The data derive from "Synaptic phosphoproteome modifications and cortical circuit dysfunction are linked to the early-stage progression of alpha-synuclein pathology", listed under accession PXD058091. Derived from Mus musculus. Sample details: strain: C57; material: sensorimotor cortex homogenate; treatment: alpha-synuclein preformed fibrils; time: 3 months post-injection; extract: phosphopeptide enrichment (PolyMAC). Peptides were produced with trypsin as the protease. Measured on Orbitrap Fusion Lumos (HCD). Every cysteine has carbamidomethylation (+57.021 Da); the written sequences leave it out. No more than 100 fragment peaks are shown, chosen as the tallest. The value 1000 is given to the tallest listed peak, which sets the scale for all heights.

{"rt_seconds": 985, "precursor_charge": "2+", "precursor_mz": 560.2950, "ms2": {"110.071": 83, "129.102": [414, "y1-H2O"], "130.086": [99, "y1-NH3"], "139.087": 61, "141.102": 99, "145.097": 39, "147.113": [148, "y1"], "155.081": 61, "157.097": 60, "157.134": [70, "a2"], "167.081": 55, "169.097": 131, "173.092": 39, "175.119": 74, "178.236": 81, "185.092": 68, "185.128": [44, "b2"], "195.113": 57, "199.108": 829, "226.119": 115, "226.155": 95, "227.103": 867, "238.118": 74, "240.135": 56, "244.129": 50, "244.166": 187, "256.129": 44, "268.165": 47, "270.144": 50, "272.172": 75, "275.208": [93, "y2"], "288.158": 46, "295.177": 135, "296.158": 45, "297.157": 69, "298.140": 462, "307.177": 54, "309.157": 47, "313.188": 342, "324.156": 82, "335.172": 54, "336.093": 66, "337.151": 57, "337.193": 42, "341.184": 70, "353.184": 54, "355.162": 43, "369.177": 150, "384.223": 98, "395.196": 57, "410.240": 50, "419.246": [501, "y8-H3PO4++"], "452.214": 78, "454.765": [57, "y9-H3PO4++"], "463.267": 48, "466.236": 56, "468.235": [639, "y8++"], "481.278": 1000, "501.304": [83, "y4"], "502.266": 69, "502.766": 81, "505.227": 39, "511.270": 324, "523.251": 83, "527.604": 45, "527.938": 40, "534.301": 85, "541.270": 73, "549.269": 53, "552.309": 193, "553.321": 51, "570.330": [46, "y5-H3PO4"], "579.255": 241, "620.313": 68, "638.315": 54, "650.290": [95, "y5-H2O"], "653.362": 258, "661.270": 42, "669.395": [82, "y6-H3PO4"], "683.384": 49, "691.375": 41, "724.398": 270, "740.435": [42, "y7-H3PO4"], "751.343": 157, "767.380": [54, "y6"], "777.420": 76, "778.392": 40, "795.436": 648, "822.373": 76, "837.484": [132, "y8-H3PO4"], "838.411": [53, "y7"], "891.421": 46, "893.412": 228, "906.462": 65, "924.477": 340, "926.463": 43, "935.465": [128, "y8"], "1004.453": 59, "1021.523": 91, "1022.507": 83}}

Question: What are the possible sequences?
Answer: LAPAVS[Phospho]PEKK
Assignment confidence: 99%

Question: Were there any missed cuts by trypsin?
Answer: 1; cleavage was missed after K9.

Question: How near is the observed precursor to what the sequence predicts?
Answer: The error is +1.6 ppm relative to the theoretical m/z of 560.2941.

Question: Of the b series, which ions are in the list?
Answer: b2.